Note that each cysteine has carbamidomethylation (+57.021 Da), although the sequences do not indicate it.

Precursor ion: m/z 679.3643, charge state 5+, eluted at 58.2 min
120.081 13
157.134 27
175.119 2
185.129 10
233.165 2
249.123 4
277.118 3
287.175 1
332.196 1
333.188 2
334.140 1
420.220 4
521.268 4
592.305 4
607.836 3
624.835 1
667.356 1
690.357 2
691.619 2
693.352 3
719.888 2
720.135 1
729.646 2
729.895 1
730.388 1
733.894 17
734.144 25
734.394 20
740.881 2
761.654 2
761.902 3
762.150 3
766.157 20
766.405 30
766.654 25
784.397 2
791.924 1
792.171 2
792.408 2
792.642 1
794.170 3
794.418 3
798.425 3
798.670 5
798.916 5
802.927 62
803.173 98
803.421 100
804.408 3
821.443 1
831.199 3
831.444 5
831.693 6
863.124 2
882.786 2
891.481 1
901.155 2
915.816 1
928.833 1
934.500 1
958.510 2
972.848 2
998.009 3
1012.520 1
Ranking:
- ALFEGLVAIGRRDLAGWSTMARSQLTATSASR (prob. 90%)
Elemental formula: C146H242N46O45S | Mass error: +2.0 ppm | Share of listed intensity explained: 15% | Bond coverage: 15 of 31 | Taxon: Homo sapiens | Precursor neutral mass: 3391.785 Da
Annotation:
120.081 → imm(F)
157.134 → a2
175.119 → y1
185.129 → b2
332.196 → b3
333.188 → y3
420.220 → y4
521.268 → y5
592.305 → y6
624.835 → y12++
690.357 → y13++
693.352 → y7
740.881 → y14++
784.397 → y15++
863.124 → b24+++
934.500 → y9
998.009 → y19++

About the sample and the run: In terms of species, the sample is from Homo sapiens. Digestion enzyme: trypsin. Spectra were acquired by HCD fragmentation.